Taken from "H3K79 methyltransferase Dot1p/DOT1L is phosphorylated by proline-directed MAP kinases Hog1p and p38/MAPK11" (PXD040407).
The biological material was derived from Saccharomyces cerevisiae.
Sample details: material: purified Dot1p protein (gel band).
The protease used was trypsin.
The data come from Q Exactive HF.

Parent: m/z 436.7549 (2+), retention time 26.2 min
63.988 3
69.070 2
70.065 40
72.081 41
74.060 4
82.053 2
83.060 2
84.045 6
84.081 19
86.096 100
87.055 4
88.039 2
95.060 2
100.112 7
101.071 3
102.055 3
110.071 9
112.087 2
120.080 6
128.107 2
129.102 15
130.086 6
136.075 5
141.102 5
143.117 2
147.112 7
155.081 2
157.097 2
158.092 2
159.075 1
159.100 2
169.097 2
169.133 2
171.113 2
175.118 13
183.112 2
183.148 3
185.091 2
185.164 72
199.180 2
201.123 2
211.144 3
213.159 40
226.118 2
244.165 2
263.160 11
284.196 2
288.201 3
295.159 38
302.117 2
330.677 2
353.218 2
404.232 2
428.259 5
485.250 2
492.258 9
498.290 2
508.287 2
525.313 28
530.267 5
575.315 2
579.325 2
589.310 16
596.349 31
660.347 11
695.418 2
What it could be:
1. LVAPGM(+15.99)IR	0.98
Formula: C38H69N11O10S
Monoisotopic mass: 871.4950 Da
Intensity explained: 77%
Bonds covered: 5 of 7
Protein: DUB-associated factor 1 (DUF1, Q99247)
Protein positions: 1028-1035
Measured neutral mass: 871.495 Da
Explained peaks:
70.065 immonium P
72.081 immonium V
86.096 immonium L/I
112.087 immonium R-17
141.102 int(AP-28)
143.117 int(VA-28)
155.081 int(PG)
158.092 y1-17
169.097 int(AP)
171.113 int(VA)
175.118 y1
185.164 a2
213.159 b2
226.118 int(APG)
263.160 y5-64^2+
284.196 b3
288.201 y2
295.159 y5^2+
302.117 int(PGM(+15.99))
330.677 y6^2+
428.259 y4-64
492.258 y4
525.313 y5-64
589.310 y5
596.349 y6-64
660.347 y6
695.418 y7-64